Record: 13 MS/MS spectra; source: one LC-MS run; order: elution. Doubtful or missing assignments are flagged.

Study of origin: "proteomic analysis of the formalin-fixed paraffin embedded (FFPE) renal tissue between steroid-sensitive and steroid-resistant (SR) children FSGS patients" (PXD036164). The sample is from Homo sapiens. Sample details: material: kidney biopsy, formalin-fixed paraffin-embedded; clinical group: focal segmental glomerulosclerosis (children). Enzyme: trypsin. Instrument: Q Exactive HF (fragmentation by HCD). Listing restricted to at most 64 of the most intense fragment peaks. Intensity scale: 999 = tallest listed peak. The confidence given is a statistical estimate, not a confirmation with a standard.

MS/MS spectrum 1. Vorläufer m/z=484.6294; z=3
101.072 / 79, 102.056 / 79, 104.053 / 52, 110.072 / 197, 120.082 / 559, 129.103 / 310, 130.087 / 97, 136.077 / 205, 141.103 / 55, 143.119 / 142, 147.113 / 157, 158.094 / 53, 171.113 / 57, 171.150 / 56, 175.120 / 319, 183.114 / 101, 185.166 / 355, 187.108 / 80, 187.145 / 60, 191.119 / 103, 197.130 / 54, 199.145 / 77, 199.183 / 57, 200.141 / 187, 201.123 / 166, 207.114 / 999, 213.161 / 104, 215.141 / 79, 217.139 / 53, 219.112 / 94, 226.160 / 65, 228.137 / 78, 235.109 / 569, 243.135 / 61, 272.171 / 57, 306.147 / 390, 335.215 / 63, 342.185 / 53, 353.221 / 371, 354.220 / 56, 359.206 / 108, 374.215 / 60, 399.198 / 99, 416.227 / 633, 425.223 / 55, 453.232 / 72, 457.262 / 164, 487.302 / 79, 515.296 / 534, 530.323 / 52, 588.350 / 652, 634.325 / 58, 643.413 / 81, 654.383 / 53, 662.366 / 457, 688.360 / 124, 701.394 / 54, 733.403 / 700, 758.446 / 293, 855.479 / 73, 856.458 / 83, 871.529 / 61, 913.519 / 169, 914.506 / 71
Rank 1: NLVVIPKSVTPER
ID confidence: 0.90
Bond coverage: 4 of 12
Measured neutral mass: 1450.866 Da
Assignments: 175.120 -> y1 | 688.360 -> y6 | 913.519 -> y8 | 457.262 -> y8++ | 228.137 -> b2 | 158.094 -> y1-NH3 | 200.141 -> a2 | 102.056 -> imm E
Another precursor seems to contribute: SFAFVGPSR [z=2] - 235.109 -> b2 | 306.147 -> b3 | 359.206 -> y3 | 416.227 -> y4 | 515.296 -> y5 | 662.366 -> y6 | 733.403 -> y7

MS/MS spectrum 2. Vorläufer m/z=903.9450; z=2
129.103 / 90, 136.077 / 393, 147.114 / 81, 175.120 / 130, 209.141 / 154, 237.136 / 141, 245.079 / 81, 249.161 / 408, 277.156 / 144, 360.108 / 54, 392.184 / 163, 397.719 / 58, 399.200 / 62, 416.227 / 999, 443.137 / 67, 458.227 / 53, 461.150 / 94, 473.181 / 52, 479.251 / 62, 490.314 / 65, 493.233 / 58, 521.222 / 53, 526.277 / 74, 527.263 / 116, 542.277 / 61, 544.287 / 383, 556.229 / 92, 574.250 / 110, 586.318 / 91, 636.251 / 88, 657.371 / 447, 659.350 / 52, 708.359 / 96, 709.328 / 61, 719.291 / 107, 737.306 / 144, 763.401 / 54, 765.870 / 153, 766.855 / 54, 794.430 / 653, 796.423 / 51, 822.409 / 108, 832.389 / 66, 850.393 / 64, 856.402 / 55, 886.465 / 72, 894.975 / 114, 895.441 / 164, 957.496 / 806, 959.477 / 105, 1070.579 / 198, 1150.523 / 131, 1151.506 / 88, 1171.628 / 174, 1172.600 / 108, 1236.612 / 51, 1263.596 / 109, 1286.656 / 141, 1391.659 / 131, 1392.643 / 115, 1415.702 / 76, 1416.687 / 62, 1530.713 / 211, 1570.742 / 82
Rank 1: YLDEDTIYHLQPSGR
ID confidence: 0.99
Bond coverage: 12 of 14
Measured neutral mass: 1805.875 Da
Assignments: 175.120 -> y1 | 416.227 -> y4 | 544.287 -> y5 | 657.371 -> y6 | 794.430 -> y7 | 397.719 -> y7++ | 957.496 -> y8 | 479.251 -> y8++ | 1070.579 -> y9 | 1171.628 -> y10 | 586.318 -> y10++ | 1286.656 -> y11 | 1415.702 -> y12 | 708.359 -> y12++ | 1530.713 -> y13 | 765.870 -> y13++ | 822.409 -> y14++ | 277.156 -> b2 | 392.184 -> b3 | 521.222 -> b4 | 636.251 -> b5 | 737.306 -> b6 | 850.393 -> b7 | 1150.523 -> b9 | 1263.596 -> b10 | 1391.659 -> b11 | 399.200 -> y4-NH3 | 526.277 -> y5-H2O | 527.263 -> y5-NH3 | 719.291 -> b6-H2O | 249.161 -> a2 | 493.233 -> a4 | 245.079 -> int(DE) | 360.108 -> int(DED) | 461.150 -> int(DEDT) | 542.277 -> int(YHLQ) | 136.077 -> imm Y

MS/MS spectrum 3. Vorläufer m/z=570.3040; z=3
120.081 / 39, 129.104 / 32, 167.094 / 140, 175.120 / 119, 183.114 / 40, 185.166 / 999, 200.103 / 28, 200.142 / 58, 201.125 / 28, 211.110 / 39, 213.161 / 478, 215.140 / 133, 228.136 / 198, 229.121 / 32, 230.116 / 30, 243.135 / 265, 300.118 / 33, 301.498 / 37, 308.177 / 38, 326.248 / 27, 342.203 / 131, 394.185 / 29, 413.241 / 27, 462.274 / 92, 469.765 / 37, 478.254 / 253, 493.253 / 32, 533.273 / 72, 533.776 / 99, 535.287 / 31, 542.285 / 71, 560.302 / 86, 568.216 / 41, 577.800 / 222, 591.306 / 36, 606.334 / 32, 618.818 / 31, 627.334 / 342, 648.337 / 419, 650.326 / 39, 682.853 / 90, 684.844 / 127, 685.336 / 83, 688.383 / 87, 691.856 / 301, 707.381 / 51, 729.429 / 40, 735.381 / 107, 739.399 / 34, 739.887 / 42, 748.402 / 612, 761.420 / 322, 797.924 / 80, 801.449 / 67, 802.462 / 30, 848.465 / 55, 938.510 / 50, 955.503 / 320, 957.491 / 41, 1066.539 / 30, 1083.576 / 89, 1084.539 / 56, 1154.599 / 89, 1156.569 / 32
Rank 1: LNLPSDMHIQGLQSR
ID confidence: 0.90
Bond coverage: 6 of 14
Measured neutral mass: 1707.890 Da
Assignments: 175.120 -> y1 | 688.383 -> y6 | 938.510 -> y8 | 469.765 -> y8++ | 535.287 -> y9++ | 684.844 -> y12++ | 228.136 -> b2 | 211.110 -> b2-NH3 | 200.142 -> a2

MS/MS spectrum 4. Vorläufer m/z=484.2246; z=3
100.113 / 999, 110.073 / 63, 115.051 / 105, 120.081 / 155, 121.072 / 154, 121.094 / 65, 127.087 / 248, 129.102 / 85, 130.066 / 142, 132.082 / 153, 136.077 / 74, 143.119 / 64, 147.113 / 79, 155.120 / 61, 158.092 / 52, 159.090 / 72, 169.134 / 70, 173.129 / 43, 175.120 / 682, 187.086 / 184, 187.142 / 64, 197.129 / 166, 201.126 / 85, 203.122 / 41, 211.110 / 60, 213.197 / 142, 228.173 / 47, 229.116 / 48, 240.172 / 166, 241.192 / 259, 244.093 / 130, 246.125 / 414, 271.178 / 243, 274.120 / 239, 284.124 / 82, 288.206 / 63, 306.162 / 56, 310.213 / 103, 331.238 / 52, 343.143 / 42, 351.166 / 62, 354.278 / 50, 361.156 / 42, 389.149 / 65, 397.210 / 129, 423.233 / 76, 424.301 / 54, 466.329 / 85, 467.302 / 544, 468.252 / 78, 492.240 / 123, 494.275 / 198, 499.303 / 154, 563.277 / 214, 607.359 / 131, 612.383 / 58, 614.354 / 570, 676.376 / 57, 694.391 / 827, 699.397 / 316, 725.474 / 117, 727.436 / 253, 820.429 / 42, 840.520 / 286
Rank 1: VEC[Carbamidomethyl]VGDDIAWMR
ID confidence: 0.90
Bond coverage: 6 of 11
Measured neutral mass: 1449.652 Da
Assignments: 175.120 -> y1 | 306.162 -> y2 | 492.240 -> y3 | 563.277 -> y4 | 229.116 -> b2 | 389.149 -> b3 | 158.092 -> y1-NH3 | 211.110 -> b2-H2O | 201.126 -> a2 | 361.156 -> a3 | 159.090 -> imm W
Another precursor seems to contribute: SWSLATFR [z=2] - 274.120 -> b2 | 423.233 -> y3 | 494.275 -> y4 | 607.359 -> y5 | 694.391 -> y6

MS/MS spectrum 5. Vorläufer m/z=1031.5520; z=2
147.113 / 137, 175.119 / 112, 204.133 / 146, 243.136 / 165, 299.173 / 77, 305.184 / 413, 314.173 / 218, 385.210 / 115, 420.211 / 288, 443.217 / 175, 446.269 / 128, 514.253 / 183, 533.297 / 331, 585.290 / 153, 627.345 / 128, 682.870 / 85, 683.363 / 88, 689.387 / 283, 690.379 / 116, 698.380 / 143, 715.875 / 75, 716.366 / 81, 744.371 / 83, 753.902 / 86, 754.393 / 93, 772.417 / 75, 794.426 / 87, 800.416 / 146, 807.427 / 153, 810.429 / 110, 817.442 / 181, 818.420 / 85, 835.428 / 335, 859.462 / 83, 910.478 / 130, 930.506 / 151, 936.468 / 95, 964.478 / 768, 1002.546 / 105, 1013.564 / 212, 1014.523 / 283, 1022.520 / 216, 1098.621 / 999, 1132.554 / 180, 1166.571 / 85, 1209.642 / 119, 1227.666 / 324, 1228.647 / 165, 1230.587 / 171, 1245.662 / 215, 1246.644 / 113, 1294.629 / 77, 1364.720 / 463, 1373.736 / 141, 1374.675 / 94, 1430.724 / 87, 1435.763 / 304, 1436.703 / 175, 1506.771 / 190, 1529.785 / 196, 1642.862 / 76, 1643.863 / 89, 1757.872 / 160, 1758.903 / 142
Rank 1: LEAELAAHEPAIQGVLDTGK
ID confidence: 0.99
Bond coverage: 17 of 19
Measured neutral mass: 2061.089 Da
Assignments: 147.113 -> y1 | 204.133 -> y2 | 305.184 -> y3 | 420.211 -> y4 | 533.297 -> y5 | 689.387 -> y7 | 817.442 -> y8 | 1098.621 -> y11 | 1227.666 -> y12 | 1364.720 -> y13 | 682.870 -> y13++ | 1435.763 -> y14 | 1506.771 -> y15 | 753.902 -> y15++ | 810.429 -> y16++ | 910.478 -> y18++ | 243.136 -> b2 | 314.173 -> b3 | 443.217 -> b4 | 627.345 -> b6 | 698.380 -> b7 | 835.428 -> b8 | 964.478 -> b9 | 1132.554 -> b11 | 1245.662 -> b12 | 1373.736 -> b13 | 1430.724 -> b14 | 715.875 -> b14++ | 1529.785 -> b15 | 1642.862 -> b16 | 800.416 -> y8-NH3 | 1209.642 -> y12-H2O | 1022.520 -> prec-H2O++ | 299.173 -> int(IQG) | 385.210 -> int(AELA) | 1643.863 -> b16 13C

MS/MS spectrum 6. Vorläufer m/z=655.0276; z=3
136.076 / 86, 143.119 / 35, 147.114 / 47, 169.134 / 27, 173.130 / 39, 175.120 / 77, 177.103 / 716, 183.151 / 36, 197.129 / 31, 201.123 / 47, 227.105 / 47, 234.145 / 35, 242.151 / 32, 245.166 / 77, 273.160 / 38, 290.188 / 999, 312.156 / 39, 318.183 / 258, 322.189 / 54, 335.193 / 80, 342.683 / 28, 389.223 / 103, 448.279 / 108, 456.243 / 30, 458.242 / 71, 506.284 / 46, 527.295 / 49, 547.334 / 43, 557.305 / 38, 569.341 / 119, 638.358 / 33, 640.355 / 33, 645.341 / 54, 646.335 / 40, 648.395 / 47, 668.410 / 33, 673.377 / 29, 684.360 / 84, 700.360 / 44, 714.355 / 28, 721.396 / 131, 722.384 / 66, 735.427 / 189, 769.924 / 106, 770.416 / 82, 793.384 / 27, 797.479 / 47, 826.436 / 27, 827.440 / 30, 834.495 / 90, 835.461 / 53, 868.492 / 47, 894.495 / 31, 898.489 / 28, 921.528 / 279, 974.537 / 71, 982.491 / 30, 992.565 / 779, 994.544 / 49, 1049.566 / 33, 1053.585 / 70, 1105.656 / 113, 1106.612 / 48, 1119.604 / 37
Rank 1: [Gln->pyro-Glu]-QSILPPPQGPAPIPFQHR
ID confidence: 0.90
Bond coverage: 7 of 17
Measured neutral mass: 1962.061 Da
Assignments: 175.120 -> y1 | 684.360 -> y5 | 342.683 -> y5++ | 894.495 -> y7 | 1119.604 -> y10 | 721.396 -> y13++ | 769.924 -> y14++ | 312.156 -> b3 | 826.436 -> b8-H2O | 827.440 -> b8-NH3

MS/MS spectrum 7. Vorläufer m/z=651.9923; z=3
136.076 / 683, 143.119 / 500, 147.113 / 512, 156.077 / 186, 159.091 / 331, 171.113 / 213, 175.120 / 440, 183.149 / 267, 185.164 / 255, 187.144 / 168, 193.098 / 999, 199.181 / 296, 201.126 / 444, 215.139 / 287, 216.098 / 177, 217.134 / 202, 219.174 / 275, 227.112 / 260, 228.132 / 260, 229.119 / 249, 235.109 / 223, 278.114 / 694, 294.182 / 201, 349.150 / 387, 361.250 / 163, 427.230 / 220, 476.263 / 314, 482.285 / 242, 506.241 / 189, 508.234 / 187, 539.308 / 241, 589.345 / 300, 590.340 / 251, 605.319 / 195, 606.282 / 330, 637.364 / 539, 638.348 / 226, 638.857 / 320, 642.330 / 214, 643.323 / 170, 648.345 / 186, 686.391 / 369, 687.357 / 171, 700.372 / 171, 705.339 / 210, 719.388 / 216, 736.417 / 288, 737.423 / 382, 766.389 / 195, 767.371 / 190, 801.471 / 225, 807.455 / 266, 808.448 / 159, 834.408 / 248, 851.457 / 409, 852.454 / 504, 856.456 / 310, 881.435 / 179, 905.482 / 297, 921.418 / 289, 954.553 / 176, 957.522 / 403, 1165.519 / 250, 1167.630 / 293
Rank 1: EIFTNLAPFSEVSADGEK
ID confidence: 0.90
Bond coverage: 5 of 17
Measured neutral mass: 1952.955 Da
Assignments: 147.113 -> y1 | 606.282 -> y6 | 705.339 -> y7 | 921.418 -> y9 | 1165.519 -> y11 | 700.372 -> b6-H2O | 215.139 -> a2

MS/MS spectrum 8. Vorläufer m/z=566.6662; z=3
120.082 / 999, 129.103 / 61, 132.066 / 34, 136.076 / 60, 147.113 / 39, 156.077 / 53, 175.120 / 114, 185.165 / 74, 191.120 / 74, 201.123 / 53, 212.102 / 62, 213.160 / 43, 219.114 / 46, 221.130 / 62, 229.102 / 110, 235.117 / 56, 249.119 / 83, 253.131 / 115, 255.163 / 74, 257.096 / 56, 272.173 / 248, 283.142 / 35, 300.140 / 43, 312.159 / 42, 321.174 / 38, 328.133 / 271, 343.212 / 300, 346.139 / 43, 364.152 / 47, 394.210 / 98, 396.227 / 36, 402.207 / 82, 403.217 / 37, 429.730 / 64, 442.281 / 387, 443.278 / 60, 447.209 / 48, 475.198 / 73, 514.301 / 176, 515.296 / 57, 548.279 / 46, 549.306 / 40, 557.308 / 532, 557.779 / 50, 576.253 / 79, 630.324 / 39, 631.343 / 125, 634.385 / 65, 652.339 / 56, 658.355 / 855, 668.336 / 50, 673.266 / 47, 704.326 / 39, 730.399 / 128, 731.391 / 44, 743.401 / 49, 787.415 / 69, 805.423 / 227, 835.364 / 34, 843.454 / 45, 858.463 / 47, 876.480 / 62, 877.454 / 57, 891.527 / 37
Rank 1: VIAPVDEVQISILSSK
ID confidence: 0.90
Bond coverage: 4 of 15
Measured neutral mass: 1696.977 Da
Assignments: 147.113 -> y1 | 321.174 -> y3 | 634.385 -> y6 | 743.401 -> y14++ | 213.160 -> b2 | 129.103 -> y1-H2O | 185.165 -> a2

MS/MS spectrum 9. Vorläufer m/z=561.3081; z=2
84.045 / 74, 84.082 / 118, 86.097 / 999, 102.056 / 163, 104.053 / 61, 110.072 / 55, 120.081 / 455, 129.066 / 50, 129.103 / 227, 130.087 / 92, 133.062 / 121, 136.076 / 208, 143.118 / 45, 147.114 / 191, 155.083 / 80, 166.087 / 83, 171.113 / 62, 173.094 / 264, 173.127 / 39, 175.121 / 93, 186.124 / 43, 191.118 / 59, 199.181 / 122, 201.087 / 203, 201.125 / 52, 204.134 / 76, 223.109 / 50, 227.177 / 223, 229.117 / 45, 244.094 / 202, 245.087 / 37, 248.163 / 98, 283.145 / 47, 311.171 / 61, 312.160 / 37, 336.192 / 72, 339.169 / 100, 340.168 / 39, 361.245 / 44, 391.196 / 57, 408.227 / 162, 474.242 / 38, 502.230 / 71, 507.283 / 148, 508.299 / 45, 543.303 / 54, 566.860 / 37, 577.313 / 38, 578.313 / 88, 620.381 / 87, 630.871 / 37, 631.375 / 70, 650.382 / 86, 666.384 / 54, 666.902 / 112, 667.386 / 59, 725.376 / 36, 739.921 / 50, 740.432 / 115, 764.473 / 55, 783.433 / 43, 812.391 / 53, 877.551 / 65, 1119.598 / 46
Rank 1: [Gln->pyro-Glu]-QNLYLVGFGK
ID confidence: 0.99
Bond coverage: 6 of 9
Measured neutral mass: 1120.602 Da
Assignments: 147.114 -> y1 | 204.134 -> y2 | 408.227 -> y4 | 507.283 -> y5 | 620.381 -> y6 | 783.433 -> y7 | 339.169 -> b3 | 502.230 -> b4 | 129.103 -> y1-H2O | 130.087 -> y1-NH3 | 186.124 -> y2-H2O | 391.196 -> y4-NH3 | 84.045 -> a1 | 311.171 -> a3 | 84.082 -> imm K-NH3 | 86.097 -> imm L/I | 120.081 -> imm F | 136.076 -> imm Y

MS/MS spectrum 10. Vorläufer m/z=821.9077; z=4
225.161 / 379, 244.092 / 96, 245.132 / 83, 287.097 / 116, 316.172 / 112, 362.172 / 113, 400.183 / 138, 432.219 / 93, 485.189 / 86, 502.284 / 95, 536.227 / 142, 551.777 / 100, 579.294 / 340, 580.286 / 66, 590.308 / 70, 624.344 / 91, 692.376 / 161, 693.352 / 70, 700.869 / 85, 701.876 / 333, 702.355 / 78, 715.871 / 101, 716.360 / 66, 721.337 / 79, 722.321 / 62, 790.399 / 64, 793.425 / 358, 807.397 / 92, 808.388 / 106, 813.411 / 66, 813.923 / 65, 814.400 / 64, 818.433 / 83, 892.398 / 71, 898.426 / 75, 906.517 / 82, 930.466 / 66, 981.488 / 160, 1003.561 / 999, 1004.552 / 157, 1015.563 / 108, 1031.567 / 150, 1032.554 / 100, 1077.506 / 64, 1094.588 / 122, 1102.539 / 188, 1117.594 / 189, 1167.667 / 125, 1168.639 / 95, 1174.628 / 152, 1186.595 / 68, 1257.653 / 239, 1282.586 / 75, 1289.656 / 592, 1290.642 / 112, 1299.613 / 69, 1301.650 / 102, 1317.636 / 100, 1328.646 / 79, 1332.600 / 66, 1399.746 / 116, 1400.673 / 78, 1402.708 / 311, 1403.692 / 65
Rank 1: VFEAVEQASNLTQAPEEEPIPLDQLGGSC[Carbamidomethyl]R
ID confidence: 0.60
Alternatives: none of these - 0.40
Measured neutral mass: 3283.602 Da
Assignments: 536.227 -> y5 | 892.398 -> y8 | 1102.539 -> y10 | 551.777 -> y10++ | 1289.656 -> b12 | 1400.673 -> b13-NH3
Another precursor seems to contribute: MLAAYLYEVSQLKD [z=2] - 245.132 -> b2 | 316.172 -> b3 | 818.433 -> y7 | 1094.588 -> y9 | 1257.653 -> y10

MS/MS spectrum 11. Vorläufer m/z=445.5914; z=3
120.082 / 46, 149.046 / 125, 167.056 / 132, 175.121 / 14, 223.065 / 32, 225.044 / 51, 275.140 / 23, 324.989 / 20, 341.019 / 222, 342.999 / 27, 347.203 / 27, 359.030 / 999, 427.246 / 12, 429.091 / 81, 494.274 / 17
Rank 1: LPIFIADAFTAR
ID confidence: 0.90
Bond coverage: 3 of 11
Measured neutral mass: 1333.752 Da
Assignments: 175.121 -> y1 | 347.203 -> y3 | 494.274 -> y4 | 120.082 -> imm F

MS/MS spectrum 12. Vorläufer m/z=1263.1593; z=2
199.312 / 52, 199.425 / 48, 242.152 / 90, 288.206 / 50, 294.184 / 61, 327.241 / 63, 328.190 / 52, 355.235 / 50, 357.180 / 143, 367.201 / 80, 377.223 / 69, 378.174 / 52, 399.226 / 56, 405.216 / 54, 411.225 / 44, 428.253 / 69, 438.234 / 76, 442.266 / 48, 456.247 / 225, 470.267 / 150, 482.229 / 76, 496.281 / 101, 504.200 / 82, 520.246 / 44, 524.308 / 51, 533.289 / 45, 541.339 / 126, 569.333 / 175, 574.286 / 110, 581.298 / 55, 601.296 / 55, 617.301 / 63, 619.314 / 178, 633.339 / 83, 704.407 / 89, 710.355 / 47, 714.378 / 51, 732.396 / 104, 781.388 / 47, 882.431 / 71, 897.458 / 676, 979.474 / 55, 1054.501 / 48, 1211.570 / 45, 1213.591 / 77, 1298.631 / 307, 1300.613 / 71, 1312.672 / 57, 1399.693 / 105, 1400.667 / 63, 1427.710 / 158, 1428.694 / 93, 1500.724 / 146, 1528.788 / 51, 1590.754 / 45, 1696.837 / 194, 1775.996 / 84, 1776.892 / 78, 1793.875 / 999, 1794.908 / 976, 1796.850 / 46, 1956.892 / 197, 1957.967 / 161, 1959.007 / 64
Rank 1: VDIAGIYPPVTTPFTATAEVDYGK
ID confidence: 0.99
Bond coverage: 15 of 23
Measured neutral mass: 2524.304 Da
Assignments: 367.201 -> y3 | 482.229 -> y4 | 581.298 -> y5 | 781.388 -> y7 | 882.431 -> y8 | 1054.501 -> y10 | 1298.631 -> y12 | 1399.693 -> y13 | 1500.724 -> y14 | 1696.837 -> y16 | 1793.875 -> y17 | 897.458 -> y17++ | 328.190 -> b3 | 399.226 -> b4 | 456.247 -> b5 | 569.333 -> b6 | 732.396 -> b7 | 1776.892 -> y17-NH3 | 438.234 -> b5-H2O | 714.378 -> b7-H2O | 428.253 -> a5 | 541.339 -> a6 | 704.407 -> a7 | 242.152 -> int(IAG) | 294.184 -> int(PPV) | 355.235 -> int(IAGI) | 357.180 -> int(DIAG) | 405.216 -> int(AGIY) | 496.281 -> int(PPVTT)

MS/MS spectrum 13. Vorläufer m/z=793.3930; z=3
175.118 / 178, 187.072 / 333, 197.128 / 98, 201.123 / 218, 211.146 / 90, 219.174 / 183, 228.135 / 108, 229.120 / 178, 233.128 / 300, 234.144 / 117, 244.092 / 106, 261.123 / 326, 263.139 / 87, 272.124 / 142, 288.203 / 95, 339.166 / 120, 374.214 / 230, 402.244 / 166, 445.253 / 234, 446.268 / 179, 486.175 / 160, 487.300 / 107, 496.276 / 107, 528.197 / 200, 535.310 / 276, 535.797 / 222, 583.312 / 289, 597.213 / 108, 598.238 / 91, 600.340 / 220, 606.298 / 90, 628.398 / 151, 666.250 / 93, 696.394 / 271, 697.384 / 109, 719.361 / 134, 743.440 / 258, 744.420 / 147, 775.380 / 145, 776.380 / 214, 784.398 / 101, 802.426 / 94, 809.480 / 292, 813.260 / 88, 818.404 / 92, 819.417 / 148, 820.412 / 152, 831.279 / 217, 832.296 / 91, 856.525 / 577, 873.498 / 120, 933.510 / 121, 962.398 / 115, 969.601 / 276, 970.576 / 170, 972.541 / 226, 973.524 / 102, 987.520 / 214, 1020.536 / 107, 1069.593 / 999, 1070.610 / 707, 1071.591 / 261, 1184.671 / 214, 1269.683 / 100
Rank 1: [Gln->pyro-Glu]-QEGETSSM[Oxidation]IFSIPYIISYVSK
ID confidence: 0.90
Bond coverage: 8 of 20
Measured neutral mass: 2377.157 Da
Assignments: 234.144 -> y2 | 496.276 -> y4 | 583.312 -> y5 | 696.394 -> y6 | 809.480 -> y7 | 972.541 -> y8 | 1069.593 -> y9 | 535.310 -> y9++ | 528.197 -> b5 | 597.213 -> b6-H2O | 831.279 -> b8-H2O